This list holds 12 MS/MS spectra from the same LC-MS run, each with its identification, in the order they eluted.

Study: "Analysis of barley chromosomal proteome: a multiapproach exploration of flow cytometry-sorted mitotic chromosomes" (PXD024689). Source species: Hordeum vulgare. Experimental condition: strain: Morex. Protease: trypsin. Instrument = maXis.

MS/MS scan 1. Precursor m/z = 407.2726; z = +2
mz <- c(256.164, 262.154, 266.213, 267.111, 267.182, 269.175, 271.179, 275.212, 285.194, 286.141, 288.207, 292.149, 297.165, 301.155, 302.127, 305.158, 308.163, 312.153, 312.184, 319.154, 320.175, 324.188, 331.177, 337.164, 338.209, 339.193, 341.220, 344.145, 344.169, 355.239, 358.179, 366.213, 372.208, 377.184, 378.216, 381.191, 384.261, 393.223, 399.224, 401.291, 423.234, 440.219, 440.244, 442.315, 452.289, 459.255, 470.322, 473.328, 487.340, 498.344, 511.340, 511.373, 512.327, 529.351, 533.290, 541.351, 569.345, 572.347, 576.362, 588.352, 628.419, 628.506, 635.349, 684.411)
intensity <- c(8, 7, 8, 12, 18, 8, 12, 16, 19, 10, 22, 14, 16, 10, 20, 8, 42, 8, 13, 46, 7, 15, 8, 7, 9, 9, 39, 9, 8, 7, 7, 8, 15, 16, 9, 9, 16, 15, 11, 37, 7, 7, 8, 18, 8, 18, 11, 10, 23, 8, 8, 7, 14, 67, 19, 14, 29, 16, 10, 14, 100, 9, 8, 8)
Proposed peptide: GKVQLIR
Probability correct: 90%
Bond coverage: 4 of 6
Interpreted peaks:
267.182 → b3-H2O
271.179 → y2-NH3
285.194 → b3
288.207 → y2
341.220 → VQL internal
355.239 → QLI internal
384.261 → y3-NH3
401.291 → y3
511.340 → y4-H2O
512.327 → y4-NH3
529.351 → y4
628.419 → y5

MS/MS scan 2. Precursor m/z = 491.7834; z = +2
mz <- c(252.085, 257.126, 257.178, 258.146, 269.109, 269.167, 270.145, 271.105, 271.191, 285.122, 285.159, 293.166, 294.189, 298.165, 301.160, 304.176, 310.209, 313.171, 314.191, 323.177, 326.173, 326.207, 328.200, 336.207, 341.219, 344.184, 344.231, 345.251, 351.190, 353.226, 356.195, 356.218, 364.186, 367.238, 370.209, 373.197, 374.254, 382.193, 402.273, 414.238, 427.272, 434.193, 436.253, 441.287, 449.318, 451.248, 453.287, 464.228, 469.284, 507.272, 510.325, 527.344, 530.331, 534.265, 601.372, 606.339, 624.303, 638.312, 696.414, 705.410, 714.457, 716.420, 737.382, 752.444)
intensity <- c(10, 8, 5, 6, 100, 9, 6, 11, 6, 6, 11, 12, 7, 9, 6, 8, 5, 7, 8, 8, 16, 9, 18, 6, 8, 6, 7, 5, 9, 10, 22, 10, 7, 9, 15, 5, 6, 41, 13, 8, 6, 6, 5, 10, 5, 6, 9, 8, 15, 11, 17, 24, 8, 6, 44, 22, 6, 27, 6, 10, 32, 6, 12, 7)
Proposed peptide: MHIAQGVVK
Probability correct: 99%
Bond coverage: 6 of 8
Interpreted peaks:
257.126 → AQG internal
269.109 → b2
285.159 → QGV internal
345.251 → y3
356.195 → AQGV internal
364.186 → b3-H2O
370.209 → IAQG internal
382.193 → b3
402.273 → y4
530.331 → y5
601.372 → y6
638.312 → b6
714.457 → y7
737.382 → b7

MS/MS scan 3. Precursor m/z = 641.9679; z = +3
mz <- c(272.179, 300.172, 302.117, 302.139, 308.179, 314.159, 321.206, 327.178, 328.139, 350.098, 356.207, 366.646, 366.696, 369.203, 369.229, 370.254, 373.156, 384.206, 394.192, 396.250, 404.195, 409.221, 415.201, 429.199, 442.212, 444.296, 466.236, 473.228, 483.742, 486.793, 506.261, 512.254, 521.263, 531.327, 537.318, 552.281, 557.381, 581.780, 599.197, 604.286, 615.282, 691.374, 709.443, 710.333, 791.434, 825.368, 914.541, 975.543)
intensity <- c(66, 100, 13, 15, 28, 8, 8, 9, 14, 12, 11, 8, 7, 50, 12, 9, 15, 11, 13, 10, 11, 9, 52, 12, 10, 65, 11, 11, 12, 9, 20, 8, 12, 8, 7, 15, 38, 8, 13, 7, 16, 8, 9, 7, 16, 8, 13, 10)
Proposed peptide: LWDAETGAC[Carbamidomethyl]EATLHGHR
Probability correct: 90%
Bond coverage: 6 of 16
Interpreted peaks:
272.179 → a2
300.172 → b2
302.139 → AET internal
369.203 → y3
373.156 → WDA internal
409.221 → TLHG internal
415.201 → b3
506.261 → y4
615.282 → b5
791.434 → y7

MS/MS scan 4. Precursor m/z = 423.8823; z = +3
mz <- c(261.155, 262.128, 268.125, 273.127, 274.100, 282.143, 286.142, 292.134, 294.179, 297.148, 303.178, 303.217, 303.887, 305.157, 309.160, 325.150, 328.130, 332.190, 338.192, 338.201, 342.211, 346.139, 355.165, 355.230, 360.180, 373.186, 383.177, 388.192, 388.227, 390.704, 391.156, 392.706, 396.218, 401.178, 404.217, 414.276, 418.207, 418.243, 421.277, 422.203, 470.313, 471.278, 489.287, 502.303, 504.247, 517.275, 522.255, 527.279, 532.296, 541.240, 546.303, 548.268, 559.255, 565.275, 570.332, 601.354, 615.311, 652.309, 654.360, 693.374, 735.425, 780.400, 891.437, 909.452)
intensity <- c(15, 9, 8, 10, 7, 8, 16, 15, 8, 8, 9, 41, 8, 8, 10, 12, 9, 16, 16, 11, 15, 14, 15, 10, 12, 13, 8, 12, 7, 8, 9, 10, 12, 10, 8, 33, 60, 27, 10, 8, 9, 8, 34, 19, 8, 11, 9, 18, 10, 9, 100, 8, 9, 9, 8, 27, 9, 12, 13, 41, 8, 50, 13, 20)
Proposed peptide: GFGVESFGADRK
Probability correct: 99%
Bond coverage: 7 of 11
Interpreted peaks:
286.142 → GVE internal
292.134 → SFG internal
303.217 → y2
390.704 → y7++
418.207 → prec-NH3+++
418.243 → y3
471.278 → y4-H2O
489.287 → y4
546.303 → y5
559.255 → b6-H2O
693.374 → y6
780.400 → y7
891.437 → y8-H2O
909.452 → y8

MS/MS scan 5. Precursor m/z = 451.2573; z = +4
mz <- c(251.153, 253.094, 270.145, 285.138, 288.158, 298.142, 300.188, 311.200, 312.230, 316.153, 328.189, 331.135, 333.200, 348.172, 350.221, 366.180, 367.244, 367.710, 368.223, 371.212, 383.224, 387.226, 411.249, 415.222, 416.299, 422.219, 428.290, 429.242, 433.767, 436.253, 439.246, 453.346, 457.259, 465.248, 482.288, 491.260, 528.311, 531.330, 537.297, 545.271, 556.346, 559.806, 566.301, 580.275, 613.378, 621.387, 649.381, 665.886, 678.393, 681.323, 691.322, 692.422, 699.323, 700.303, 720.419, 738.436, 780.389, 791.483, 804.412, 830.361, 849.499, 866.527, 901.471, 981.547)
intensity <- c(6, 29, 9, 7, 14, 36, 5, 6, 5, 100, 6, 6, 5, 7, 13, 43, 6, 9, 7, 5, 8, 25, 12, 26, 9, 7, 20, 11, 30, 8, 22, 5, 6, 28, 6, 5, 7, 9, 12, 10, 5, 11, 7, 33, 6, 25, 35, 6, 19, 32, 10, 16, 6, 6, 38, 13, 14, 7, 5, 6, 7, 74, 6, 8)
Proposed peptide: GVVTDVIHDPGRGAPLAK
Probability correct: 90%
Bond coverage: 7 of 17
Interpreted peaks:
428.290 → y4
433.767 → y9++
482.288 → y5-NH3
491.260 → b15+++
556.346 → y6
559.806 → y11++
665.886 → y13++
849.499 → y9-NH3
866.527 → y9
981.547 → y10

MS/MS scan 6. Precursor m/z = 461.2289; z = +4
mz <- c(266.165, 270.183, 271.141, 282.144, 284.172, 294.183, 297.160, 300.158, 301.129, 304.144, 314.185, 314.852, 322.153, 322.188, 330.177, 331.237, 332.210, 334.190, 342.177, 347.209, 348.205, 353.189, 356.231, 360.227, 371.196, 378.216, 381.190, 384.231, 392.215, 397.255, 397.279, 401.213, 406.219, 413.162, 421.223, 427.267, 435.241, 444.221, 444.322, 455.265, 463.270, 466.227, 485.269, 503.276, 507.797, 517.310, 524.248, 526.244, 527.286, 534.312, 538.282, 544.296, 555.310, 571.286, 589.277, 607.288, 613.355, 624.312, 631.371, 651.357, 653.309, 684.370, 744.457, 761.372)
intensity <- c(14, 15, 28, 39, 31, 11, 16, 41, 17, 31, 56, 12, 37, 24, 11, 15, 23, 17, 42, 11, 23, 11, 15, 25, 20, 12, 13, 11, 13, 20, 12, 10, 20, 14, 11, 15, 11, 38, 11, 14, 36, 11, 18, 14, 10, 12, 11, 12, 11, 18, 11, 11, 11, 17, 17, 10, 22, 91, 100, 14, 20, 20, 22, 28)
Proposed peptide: MLSPHVLGMDHYNTAR
Probability correct: 90%
Bond coverage: 4 of 15
Interpreted peaks:
304.144 → y5-NH3++
330.177 → y3-NH3
347.209 → y3
381.190 → y6++
444.221 → y4-NH3
589.277 → y10++
607.288 → y5-NH3
624.312 → y5
761.372 → y6

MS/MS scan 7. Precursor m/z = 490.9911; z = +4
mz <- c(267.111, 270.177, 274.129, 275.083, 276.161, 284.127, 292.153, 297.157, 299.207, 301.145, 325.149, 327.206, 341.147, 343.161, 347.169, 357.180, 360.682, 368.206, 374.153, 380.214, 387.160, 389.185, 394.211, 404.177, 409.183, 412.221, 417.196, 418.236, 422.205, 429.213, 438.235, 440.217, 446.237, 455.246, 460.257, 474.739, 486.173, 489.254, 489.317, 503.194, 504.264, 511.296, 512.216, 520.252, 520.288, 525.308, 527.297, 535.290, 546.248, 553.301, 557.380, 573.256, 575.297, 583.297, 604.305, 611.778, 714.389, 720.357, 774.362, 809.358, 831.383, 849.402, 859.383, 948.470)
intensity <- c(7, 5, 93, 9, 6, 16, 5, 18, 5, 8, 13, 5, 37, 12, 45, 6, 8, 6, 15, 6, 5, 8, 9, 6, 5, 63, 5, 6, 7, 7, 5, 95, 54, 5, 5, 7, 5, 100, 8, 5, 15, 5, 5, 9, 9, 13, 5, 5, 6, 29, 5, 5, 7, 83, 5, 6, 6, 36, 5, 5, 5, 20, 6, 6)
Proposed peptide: SVPEGGVIC[Carbamidomethyl]NVEHHVGDR
Probability correct: 90%
Bond coverage: 7 of 17
Interpreted peaks:
284.127 → PEG internal
292.153 → y5++
327.206 → GGVI internal
341.147 → PEGG internal
343.161 → NVE internal
347.169 → y3
360.682 → y6++
374.153 → C[Carbamidomethyl]NV internal
409.183 → HVGD internal
429.213 → y4-NH3
440.217 → PEGGV internal
446.237 → y4
474.739 → y8++
503.194 → C[Carbamidomethyl]NVE internal
553.301 → PEGGVI internal
583.297 → y5
611.778 → y10++
720.357 → y6
831.383 → y7-H2O
849.402 → y7
948.470 → y8

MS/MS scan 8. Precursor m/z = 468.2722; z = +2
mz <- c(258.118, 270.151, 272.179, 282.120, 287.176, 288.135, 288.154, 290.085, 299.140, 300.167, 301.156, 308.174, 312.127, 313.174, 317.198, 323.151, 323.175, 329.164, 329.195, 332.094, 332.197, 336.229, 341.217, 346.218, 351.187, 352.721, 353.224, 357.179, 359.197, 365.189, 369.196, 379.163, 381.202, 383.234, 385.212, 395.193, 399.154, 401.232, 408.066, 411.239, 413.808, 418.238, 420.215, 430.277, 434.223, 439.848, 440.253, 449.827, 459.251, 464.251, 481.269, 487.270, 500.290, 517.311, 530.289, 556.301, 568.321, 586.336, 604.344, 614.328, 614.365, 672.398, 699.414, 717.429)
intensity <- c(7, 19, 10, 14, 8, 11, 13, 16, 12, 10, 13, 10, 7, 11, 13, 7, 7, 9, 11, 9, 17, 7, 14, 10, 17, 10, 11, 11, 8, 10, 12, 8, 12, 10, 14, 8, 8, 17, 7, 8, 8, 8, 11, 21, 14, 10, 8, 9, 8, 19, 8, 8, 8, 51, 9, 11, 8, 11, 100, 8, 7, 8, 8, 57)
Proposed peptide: AFLSSLAAR
Probability correct: 99%
Bond coverage: 5 of 8
Interpreted peaks:
288.154 → LSS internal
300.167 → y3-NH3
317.198 → y3
332.197 → b3
430.277 → y4
500.290 → y5-NH3
517.311 → y5
586.336 → y6-H2O
604.344 → y6
699.414 → y7-H2O
717.429 → y7

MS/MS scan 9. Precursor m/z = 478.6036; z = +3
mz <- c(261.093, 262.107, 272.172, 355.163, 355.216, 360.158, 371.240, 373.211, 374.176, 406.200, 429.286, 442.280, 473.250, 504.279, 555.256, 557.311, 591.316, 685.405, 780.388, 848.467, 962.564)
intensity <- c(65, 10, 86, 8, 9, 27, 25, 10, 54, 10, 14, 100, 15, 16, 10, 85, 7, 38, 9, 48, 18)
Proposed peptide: IVMELYKDAVPR
Probability correct: 99%
Bond coverage: 7 of 11
Interpreted peaks:
261.093 → ME internal
272.172 → y2
371.240 → y3
374.176 → MEL internal
406.200 → ELY internal
442.280 → y4
473.250 → b4
557.311 → y5
685.405 → y6
848.467 → y7

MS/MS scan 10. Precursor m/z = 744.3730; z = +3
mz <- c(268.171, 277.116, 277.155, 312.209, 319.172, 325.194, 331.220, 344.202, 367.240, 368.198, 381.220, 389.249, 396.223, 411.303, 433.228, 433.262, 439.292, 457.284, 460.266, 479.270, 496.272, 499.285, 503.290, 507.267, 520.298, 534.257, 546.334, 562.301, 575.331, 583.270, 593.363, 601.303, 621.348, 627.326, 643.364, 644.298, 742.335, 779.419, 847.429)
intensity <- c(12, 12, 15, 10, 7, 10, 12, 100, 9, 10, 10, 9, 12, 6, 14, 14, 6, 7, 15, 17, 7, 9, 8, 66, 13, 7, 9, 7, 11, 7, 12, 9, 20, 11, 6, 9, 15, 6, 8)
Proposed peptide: MVLYLKDDQMEYLEERR
Probability correct: 90%
Bond coverage: 6 of 16
Interpreted peaks:
277.155 → LY internal
331.220 → y2
344.202 → b3
433.228 → y6++
460.266 → y3
479.270 → a4
507.267 → b4
742.335 → y11++
847.429 → y6-H2O

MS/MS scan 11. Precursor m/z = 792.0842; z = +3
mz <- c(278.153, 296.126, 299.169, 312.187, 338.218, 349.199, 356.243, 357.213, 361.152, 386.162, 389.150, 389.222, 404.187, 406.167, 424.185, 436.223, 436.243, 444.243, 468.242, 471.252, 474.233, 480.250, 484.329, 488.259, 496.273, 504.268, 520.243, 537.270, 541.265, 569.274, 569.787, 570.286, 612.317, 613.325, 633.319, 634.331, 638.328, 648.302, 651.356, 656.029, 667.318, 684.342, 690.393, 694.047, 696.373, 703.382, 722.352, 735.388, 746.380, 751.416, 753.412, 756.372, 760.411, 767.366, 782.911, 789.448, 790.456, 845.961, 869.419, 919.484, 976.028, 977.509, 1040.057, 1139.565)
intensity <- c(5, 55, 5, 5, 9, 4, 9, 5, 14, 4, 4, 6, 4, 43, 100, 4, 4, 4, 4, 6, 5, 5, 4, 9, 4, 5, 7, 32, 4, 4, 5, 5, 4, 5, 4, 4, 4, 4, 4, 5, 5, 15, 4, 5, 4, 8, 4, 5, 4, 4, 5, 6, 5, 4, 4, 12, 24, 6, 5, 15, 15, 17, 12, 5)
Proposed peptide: AVVSEHKEELNRLNAFIQGGY
Probability correct: 90%
Bond coverage: 7 of 20
Interpreted peaks:
296.126 → y3
357.213 → b4
389.222 → FIQ internal
424.185 → y4
520.243 → y5-NH3
537.270 → y5
667.318 → y6-NH3
684.342 → y6
751.416 → b7
753.412 → b13++
869.419 → y8
919.484 → b16++
976.028 → b17++
1040.057 → b18++

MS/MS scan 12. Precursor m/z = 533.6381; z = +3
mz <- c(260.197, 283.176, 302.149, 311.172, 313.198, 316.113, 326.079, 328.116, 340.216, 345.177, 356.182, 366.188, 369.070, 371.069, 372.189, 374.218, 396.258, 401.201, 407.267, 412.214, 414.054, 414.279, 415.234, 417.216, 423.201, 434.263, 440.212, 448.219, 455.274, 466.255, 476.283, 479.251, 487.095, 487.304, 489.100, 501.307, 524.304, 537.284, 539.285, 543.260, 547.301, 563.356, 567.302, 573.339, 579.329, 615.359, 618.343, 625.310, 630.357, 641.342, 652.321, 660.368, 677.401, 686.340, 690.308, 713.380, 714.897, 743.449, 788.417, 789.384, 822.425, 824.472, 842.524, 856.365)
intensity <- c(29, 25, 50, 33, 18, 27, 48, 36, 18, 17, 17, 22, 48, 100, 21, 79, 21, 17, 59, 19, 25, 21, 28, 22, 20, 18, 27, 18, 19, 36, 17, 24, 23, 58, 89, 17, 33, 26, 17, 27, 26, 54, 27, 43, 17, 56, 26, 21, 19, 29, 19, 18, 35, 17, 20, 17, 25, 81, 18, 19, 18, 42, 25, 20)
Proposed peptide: GLGTIGEEVKQLAQR
Probability correct: 90%
Bond coverage: 6 of 14
Interpreted peaks:
311.172 → b4-H2O
374.218 → y3
487.304 → y4
615.359 → y5
714.897 → y13++
743.449 → y6
842.524 → y7